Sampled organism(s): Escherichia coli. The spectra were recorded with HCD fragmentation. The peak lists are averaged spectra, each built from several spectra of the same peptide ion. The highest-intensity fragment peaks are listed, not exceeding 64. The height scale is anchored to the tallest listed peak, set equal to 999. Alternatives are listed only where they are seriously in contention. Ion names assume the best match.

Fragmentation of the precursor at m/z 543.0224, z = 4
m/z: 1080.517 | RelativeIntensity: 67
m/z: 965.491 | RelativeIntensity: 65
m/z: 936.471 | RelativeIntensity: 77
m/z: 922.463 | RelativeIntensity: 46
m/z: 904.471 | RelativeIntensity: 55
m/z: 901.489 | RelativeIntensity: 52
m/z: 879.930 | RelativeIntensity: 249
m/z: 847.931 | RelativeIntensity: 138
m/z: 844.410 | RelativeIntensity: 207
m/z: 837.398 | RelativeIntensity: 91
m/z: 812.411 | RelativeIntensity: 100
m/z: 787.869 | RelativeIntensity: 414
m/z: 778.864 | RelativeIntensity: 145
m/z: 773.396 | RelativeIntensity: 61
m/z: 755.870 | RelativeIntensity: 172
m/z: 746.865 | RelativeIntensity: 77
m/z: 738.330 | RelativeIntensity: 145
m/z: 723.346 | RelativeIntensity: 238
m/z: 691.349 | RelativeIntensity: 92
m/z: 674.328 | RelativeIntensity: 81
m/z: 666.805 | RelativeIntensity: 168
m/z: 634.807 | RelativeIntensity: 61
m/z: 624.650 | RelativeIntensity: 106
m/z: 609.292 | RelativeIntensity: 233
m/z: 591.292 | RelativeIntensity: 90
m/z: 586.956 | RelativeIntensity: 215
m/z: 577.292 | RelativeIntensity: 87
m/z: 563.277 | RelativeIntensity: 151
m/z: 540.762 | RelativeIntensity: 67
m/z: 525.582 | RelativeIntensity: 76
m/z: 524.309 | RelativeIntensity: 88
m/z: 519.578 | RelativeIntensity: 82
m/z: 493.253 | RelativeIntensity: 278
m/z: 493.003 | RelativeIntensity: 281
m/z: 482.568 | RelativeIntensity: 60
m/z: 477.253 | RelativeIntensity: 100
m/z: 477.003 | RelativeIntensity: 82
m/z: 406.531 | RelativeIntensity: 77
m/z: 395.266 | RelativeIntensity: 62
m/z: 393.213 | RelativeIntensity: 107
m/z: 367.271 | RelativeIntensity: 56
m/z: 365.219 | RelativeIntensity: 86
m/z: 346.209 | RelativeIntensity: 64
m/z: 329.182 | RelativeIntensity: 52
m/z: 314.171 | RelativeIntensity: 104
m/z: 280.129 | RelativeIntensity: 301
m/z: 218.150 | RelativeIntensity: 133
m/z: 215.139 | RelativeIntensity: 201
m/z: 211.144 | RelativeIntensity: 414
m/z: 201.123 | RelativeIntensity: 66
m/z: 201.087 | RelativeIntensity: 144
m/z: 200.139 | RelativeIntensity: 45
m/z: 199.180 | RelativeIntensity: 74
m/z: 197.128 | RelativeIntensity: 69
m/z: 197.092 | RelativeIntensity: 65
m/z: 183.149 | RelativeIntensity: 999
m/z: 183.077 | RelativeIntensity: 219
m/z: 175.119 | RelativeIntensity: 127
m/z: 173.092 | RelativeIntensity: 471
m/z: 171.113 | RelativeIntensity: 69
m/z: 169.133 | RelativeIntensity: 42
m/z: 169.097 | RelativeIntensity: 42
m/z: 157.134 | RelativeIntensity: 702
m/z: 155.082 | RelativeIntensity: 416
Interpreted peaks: 218.15 y2 +AK, 346.21 y3 +Q, 477.25 y4 +M, 591.29 y5 +N, 738.33 y6 +M[Oxidation], 837.40 y7 +V, 965.49 y8 +K, 1080.52 y9 +D, 540.76 y9++, 609.29 y10++ +H, 406.53 y10+++, 666.81 y11++ +D, 723.35 y12++ +L, 482.57 y12+++, 787.87 y13++ +E, 525.58 y13+++, 844.41 y14++ +I, 563.28 y14+++, 879.93 y15++ +A, 586.96 y15+++, 936.47 y16++ +L, 624.65 y16+++, 493.00 y17++++ +P, 201.09 b2 +EA, 200.14 y2-H2O, 201.12 y2-NH3, 329.18 y3-NH3, 674.33 y6-CH4SO, 773.40 y7-CH4SO, 901.49 y8-CH4SO, 577.29 y10-CH4SO++, 634.81 y11-CH4SO++, 691.35 y12-CH4SO++, 755.87 y13-CH4SO++, 778.86 y13-H2O++, 812.41 y14-CH4SO++, 847.93 y15-CH4SO++, 904.47 y16-CH4SO++, 183.08 b2-H2O, 280.13 b3-H2O, 393.21 b4-H2O, 173.09 a2, 169.10 internal AP, 183.15 internal PL-CO, 211.14 internal PL, 314.17 internal AIE, 395.27 internal PLAI, 524.31 internal PLAIE, 493.25 y17++++ 13C
Assignment: EAPLAIELDHDKVM[Oxidation]NMQAK (high, 95%)
Elemental formula: C92H153N25O31S2
Protein: Large ribosomal subunit protein bL25 (rplY, P68919)